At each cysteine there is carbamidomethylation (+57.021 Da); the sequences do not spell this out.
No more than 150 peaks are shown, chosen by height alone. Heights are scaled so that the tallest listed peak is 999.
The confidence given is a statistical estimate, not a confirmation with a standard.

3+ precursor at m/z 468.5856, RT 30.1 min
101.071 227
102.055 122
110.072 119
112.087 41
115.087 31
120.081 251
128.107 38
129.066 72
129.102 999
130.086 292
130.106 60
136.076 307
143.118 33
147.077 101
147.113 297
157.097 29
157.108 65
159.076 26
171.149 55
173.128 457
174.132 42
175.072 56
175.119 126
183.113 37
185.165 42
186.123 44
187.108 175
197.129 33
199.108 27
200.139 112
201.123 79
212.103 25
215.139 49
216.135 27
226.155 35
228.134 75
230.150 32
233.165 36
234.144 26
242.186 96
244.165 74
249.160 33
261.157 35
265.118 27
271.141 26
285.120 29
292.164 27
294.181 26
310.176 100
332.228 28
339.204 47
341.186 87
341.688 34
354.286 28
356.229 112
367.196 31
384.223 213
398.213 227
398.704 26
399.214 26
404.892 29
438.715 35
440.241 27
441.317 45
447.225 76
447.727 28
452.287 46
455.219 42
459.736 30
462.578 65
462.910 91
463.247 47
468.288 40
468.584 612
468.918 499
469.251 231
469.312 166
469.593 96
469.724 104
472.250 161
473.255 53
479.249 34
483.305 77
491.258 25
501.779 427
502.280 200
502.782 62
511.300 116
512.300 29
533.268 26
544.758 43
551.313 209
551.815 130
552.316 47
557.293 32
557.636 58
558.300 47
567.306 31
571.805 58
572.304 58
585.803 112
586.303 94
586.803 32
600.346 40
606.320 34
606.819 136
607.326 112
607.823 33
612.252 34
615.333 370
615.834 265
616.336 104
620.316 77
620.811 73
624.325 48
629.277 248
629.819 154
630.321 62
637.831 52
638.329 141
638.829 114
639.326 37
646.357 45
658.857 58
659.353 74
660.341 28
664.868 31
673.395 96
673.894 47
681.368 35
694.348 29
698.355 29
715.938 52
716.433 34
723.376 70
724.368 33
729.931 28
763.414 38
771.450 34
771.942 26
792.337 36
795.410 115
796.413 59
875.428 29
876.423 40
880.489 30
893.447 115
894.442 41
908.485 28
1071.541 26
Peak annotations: y1 147.113 | y2 234.144 | y6 681.368 | y6 2+ 341.186 | y7 2+ 398.704 | y8 893.447 | y8 2+ 447.225 | y12 2+ 624.325 | b4 398.213 | b5 511.300 | b7 723.376 | b8 2+ 440.241 | b10 2+ 557.293 | b11 2+ 585.803 | y1-H2O 129.102 | y1-NH3 130.086 | y2-H2O 216.135 | y8-H2O 875.428 | y8-NH3 876.423 | y8-NH3 2+ 438.715 | b12-H2O 2+ 620.316 | a5 483.305 | precursor-H2O 3+ 462.578 | precursor-NH3 3+ 462.910 | precursor 3+ 468.584 | imm R-NH3 112.087 | imm F 120.081 | y1-H2O isotope 130.106 | y6 2+ isotope 341.688 | b4 isotope 399.214 | y8 2+ isotope 447.727 | precursor-NH3 3+ isotope 463.247 | precursor 3+ isotope 468.918 | precursor 3+ 2nd isotope 469.251 | b5 isotope 512.300 | b11 2+ isotope 586.303 | b11 2+ 2nd isotope 586.803
ID: RPSGIPDRFSGSK
Conf.: high
Mods: none; Cleavages seen: 9 of 12; From protein: Immunoglobulin lambda variable 1-51 (IGLV1-51, P01701); Organism: Homo sapiens; Measured neutral mass: 1402.735 Da; Order taken from the database: P2-G4, F9-S10

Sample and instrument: The material is from Homo sapiens. Recorded for this sample: material: healthy skin; clinical group: healthy volunteer. The peptides result from digestion with trypsin. Spectra from Q Exactive, fragmentation method HCD.